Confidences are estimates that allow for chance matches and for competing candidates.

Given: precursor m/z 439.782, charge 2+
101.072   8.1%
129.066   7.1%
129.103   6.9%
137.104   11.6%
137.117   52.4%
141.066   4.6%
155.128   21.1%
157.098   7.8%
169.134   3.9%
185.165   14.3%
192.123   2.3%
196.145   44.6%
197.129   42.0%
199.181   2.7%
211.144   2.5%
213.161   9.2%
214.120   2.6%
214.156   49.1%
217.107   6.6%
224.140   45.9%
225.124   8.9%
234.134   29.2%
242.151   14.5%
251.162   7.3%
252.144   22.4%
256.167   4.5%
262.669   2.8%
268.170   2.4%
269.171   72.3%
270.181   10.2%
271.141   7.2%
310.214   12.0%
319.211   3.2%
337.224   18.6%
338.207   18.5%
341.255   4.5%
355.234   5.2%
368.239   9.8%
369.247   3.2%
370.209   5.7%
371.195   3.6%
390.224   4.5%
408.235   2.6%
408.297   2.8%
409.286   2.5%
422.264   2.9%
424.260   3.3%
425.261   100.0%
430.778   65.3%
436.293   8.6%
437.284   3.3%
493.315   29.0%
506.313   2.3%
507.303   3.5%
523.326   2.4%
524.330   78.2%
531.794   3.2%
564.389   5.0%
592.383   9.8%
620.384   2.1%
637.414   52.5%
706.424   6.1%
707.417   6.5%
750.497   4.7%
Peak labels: 101.072 = a1 | 129.103 = internal VG-CO | 137.117 = y1-H2O | 155.128 = y1 | 157.098 = internal VG | 185.165 = internal IV-CO | 213.161 = internal IV | 214.120 = internal VN | 214.156 = a2 | 224.140 = b2-H2O | 225.124 = b2-NH3 | 242.151 = b2 | 251.162 = y2-H2O | 252.144 = y2-NH3 | 256.167 = internal VGV | 262.669 = y5²⁺ | 269.171 = y2 | 270.181 = internal IVG | 271.141 = internal GVN | 319.211 = y6²⁺ | 337.224 = b3-H2O | 338.207 = b3-NH3 | 355.234 = b3 | 368.239 = y3 | 369.247 = internal IVGV | 370.209 = internal VGVN | 408.235 = y4-NH3 | 425.261 = y4 | 430.778 = precursor-H2O²⁺ | 436.293 = b4-H2O | 493.315 = b5-H2O | 507.303 = y5-NH3 | 524.330 = y5 | 592.383 = b6-H2O | 620.384 = y6-NH3 | 637.414 = y6 | 706.424 = b7-H2O | 707.417 = b7-NH3 | 750.497 = y7
Proposed peptides:
1. QLIVGVNK(+8) | 98%
Mods: a heavy SILAC label on K8; Chemical formula: C33[13C]6H71N9[15N]2O11; Explained intensity: 79%; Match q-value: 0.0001; Residues the ladder does not order: none

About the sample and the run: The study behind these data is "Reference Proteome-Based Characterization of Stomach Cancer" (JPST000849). The biological source of the sample is Homo sapiens. Sample details: strain: MKN-74; material: cells; health: stomach cancer; fraction: fraction 7. Digestion: trypsin. Recorded with HCD fragmentation (instrument: Q Exactive).